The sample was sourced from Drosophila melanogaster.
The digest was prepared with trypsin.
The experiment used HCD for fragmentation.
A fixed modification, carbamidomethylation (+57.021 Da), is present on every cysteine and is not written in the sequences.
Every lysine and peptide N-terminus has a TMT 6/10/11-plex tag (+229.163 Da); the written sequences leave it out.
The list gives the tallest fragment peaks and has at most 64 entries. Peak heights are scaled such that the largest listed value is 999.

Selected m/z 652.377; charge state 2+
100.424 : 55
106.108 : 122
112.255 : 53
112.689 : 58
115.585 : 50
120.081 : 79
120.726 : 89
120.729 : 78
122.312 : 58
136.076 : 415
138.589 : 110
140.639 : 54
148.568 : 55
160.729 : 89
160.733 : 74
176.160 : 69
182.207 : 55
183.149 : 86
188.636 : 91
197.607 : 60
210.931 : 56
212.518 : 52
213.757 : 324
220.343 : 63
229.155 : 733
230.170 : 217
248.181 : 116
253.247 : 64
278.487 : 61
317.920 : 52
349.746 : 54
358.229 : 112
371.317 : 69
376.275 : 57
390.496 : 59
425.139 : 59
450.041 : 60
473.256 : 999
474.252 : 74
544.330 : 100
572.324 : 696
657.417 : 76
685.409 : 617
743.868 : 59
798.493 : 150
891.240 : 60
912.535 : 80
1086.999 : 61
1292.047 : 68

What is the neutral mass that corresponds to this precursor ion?
In daltons, 1302.739, from (m/z − 1.00728) × 2.

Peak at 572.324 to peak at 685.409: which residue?
The spacing comes out at 113.085. That corresponds to leucine or isoleucine (L/I), residue mass 113.084.

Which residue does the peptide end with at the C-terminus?
It is leucine or isoleucine (L/I).

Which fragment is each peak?
- 229.155: y2+ +PL
- 358.229: b1+ +Q
- 473.256: b2+ +D
- 572.324: b3+ +V
- 685.409: b4+ +L
- 798.493: b5+ +I
- 912.535: b6+ +N
- 544.330: a3+
- 657.417: a4+
- 136.076: Imm-Y
- 230.170: tag ion

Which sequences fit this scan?
  QDVLINYPL (99%)

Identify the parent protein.
116 kDa U5 small nuclear ribonucleoprotein component (Dmel\CG4849, Q9VAX8), residues 967 to 975.